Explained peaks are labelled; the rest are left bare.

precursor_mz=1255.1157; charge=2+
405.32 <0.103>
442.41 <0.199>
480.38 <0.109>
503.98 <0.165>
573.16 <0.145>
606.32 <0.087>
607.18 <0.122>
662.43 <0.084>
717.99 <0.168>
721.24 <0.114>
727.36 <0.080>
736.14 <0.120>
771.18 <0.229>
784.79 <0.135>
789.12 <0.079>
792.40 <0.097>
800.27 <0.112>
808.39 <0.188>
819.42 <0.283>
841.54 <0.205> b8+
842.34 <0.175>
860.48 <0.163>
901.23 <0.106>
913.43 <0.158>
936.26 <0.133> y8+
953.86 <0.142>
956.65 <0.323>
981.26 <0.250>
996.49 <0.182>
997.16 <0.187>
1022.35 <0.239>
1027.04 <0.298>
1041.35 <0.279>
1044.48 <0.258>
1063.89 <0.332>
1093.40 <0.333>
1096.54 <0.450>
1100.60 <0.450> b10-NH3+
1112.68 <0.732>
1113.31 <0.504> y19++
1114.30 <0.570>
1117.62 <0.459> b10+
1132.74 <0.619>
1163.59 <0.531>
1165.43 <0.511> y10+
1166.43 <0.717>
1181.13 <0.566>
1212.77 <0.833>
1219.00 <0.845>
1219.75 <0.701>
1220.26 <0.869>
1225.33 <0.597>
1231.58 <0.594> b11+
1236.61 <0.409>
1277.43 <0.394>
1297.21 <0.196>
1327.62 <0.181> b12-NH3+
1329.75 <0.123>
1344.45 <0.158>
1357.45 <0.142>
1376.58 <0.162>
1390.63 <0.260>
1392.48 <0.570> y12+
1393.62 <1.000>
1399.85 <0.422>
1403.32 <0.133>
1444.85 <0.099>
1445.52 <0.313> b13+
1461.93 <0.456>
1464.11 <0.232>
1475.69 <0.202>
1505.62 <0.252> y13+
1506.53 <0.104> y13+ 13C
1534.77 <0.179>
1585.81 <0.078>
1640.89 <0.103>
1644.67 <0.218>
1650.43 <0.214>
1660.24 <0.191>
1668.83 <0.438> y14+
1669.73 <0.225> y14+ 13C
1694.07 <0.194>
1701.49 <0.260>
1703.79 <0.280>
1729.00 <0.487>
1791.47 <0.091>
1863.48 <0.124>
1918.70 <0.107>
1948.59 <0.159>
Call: NGLLSNNQYINLTQCDTLEDLK
Estimated confidence: very likely, 90%
Formula: C106H173N29O39S
Theoretical neutral mass: 2508.2166 Da
Precursor error: +0.1 ppm
Share of listed intensity explained: 19%
Species: Saccharomyces cerevisiae
Neutral mass: 2508.217 Da

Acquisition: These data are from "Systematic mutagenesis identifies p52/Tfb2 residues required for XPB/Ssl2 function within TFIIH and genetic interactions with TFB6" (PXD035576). The sample under study is from Saccharomyces cerevisiae. The sample: material: Rad3-protein A immunoprecipitate (TFIIH) from whole-cell extract; medium: CSM minus leucine; extract: IgG pull-down, TEV elution, trypsin digest. The sample was digested using trypsin. The measurements were made on Orbitrap Eclipse. Fragment m/z values are accurate only to about 0.5.